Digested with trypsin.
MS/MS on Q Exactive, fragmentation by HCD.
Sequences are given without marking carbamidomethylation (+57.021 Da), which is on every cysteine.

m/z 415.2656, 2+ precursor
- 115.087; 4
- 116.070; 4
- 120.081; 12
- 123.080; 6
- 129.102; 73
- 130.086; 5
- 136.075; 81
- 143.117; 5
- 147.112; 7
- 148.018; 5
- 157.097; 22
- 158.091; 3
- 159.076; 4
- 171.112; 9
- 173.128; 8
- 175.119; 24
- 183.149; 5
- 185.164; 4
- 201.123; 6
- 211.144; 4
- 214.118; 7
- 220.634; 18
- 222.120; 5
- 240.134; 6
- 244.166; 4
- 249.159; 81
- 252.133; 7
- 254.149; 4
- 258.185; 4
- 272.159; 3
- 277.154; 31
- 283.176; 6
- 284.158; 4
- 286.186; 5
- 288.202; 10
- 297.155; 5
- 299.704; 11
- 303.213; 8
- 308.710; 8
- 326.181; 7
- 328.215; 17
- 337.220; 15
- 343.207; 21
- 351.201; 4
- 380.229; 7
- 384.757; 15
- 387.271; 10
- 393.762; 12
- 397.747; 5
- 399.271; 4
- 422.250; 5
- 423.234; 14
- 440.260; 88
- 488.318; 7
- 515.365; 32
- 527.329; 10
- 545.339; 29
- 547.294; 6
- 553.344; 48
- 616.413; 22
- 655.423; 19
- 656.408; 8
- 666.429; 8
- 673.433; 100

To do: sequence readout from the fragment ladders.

Precursor m/z 415.2656, charge 2+, neutral mass 828.517 Da.

y series, reading in from the C-terminus, initial value water plus a proton (19.018):
y1 147.112: +128.094 = K
y2 303.213: +156.101 = R
y4 515.365: +212.152 = tentatively L/I + V, order unknown
y5 616.413: +101.048 = T
y6 673.433: +57.020 = G
From the last y ion to the whole peptide (MH+): 156.09 = tentatively R, or G + V, order unknown

Beginning at a proton (1.007), read the b ions from the N-terminus:
b ion 157.097: +156.090 = tentatively R, or G + V, order unknown
b ion 214.118: +57.021 = G

Partial sequence: [156.090]GT[212.152]RK.

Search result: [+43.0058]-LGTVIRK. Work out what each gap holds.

- [+43.0058]-L: calculated 156.090, observed 156.090
- VI: calculated 212.152, observed 212.152
Calculated mass 828.518 Da; observed 828.517 Da.

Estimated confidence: 85%
Peak identities: 147.112 y1 | 303.213 y2 | 515.365 y4 | 258.185 y4 2+ | 616.413 y5 | 308.710 y5 2+ | 673.433 y6 | 337.220 y6 2+ | 157.097 b1 | 214.118 b2 | 130.086 y1-NH3 | 286.186 y2-NH3 | 399.271 y3-NH3 | 299.704 y5-H2O 2+ | 655.423 y6-H2O | 656.408 y6-NH3 | 328.215 y6-H2O 2+ | 297.155 b3-H2O | 129.102 a1